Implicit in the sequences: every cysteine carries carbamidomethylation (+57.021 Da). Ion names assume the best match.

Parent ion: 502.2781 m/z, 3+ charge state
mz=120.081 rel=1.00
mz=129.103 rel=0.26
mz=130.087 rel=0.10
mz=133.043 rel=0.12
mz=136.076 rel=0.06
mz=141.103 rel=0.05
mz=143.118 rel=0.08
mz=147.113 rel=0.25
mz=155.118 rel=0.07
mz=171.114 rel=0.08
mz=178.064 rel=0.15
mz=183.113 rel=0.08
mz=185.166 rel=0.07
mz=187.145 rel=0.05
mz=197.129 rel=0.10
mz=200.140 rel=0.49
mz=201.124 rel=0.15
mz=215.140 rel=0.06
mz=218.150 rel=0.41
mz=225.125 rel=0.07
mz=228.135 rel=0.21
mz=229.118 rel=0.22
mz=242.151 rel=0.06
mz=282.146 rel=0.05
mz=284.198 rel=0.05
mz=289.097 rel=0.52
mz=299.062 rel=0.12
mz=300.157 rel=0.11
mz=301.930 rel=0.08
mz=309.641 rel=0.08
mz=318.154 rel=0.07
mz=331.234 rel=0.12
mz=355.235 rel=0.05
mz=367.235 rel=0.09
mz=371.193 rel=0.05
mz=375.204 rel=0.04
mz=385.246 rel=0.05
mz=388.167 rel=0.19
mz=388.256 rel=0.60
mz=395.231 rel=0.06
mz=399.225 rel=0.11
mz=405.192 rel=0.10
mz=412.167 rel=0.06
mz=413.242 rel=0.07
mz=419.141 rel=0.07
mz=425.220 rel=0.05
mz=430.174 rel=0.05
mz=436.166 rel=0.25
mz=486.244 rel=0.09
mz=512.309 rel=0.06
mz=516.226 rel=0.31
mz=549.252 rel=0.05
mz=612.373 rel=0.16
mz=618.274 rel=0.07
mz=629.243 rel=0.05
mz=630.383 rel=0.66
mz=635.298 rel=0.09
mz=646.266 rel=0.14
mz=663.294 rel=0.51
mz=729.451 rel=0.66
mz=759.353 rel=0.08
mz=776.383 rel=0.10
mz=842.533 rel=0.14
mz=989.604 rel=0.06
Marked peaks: Imm-F 120.081 | y6+ 630.383 | y7+ 729.451 | y4+ 388.256 | CQ internal 289.097 | b5+ 663.294 | a2+ 200.140 | y2+ 218.150 | b4+ 516.226 | y1-H2O+ 129.103 | y1+ 147.113 | CQF internal 436.166 | VE internal 229.118 | b2+ 228.135 | b3+ 388.167 | y6-H2O+ 612.373 | y2-NH3+ 201.124 | b5-NH3+ 646.266 | y8+ 842.533 | y3+ 331.234 | Imm-C(cam) 133.043 | VEIG internal 399.225 | EIG internal 300.157 | y1-NH3+ 130.087 | b6+ 776.383 | a5+ 635.298 | b6-NH3+ 759.353 | IG internal 171.114 | IG-CO internal 143.118 | EIGL internal 413.242 | y9+ 989.604 | GLA internal 242.151 | IGL internal 284.198 | EIG-H2O internal 282.146 | IGLA internal 355.235 | ICQF internal 549.252
Candidate sequences:
- NICQFLVEIGLAK | 0.99
Molecular formula: C68H113N17O19S
Intensity explained: 81%
Bond coverage: 10 of 12
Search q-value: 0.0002
Protein's organism: Homo sapiens
Observed mass: 1503.812 Da

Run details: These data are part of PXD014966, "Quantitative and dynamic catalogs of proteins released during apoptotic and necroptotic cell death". The sample under study is from Homo sapiens. Sample details: time: 1 h; method: label-free. The proteins underwent trypsin digestion. Fragmentation | HCD.